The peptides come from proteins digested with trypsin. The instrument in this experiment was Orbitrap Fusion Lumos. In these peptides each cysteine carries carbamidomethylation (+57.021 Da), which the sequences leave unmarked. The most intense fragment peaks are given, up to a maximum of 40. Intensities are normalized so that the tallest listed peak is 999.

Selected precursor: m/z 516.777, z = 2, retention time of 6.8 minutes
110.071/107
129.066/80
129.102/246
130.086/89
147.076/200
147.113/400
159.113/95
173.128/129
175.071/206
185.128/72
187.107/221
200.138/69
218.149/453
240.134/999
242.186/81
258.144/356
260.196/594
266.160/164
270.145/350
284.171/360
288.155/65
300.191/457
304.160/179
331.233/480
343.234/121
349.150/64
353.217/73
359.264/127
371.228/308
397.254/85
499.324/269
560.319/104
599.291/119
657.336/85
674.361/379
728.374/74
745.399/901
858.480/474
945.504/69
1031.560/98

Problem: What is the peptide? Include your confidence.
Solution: SSLANYLHK [very strong]

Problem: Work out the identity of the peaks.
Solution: 745.40 (y6) | 858.48 (y7) | 147.11 (y1) | 674.36 (y5) | 284.17 (y2) | 270.15 (b3-H2O) | 129.10 (y1-H2O) | 175.07 (b2) | 147.08 (a2) | 266.16 (y2-H2O) | 110.07 (Imm-H) | 560.32 (y4) | 130.09 (y1-NH3) | 657.34 (y5-NH3) | 397.25 (y3) | 728.37 (y6-NH3) | 185.13 (int(LA)) | 945.50 (y8) | 288.16 (b3) | 349.15 (int(ANY))

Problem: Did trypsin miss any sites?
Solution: Count: 0.

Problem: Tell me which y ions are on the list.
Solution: y1, y2, y3, y4, y5, y6, y7 and y8.